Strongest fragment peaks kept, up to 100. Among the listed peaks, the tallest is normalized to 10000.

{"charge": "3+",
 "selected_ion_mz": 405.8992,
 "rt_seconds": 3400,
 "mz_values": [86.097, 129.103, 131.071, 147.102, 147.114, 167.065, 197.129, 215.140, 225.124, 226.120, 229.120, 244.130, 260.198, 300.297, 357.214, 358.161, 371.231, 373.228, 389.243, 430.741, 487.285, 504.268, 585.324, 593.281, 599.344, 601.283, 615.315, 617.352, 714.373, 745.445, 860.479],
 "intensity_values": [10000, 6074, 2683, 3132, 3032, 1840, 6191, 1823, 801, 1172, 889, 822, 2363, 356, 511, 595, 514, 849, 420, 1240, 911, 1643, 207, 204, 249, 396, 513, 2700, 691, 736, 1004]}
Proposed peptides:
1) ELLDKLDELK (prob. 99%)
Modified residues: none | Formula: C54H94N12O19 | Matched intensity: 68% | Backbone bonds with an ion: 8 of 9 | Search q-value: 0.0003 | Source protein: 60S ribosomal protein L35, putative (PF3D7_1124900, Q8IIB4) | Protein's organism: Plasmodium falciparum | Observed mass: 1214.676 Da
Annotated peaks:
m/z 86.097: imm(L/I)
m/z 129.103: y(1)-H2O
m/z 147.114: y(1)
m/z 215.140: a(2)
m/z 225.124: b(2)-H2O
m/z 229.120: int. LD
m/z 244.130: int. DK
m/z 260.198: y(2)
m/z 357.214: int. LDK
m/z 358.161: int. LDE
m/z 371.231: y(3)-H2O
m/z 373.228: y(6)^2
m/z 389.243: y(3)
m/z 430.741: y(7)^2
m/z 487.285: y(8)^2
m/z 504.268: y(4)
m/z 599.344: b(5)
m/z 617.352: y(5)
m/z 745.445: y(6)
m/z 860.479: y(7)

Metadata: The biological material was derived from Plasmodium falciparum 3D7. The sample: strain: 3D7. Protein digestion was performed with trypsin. Spectra were acquired by HCD fragmentation; the instrument was Q Exactive HF-X.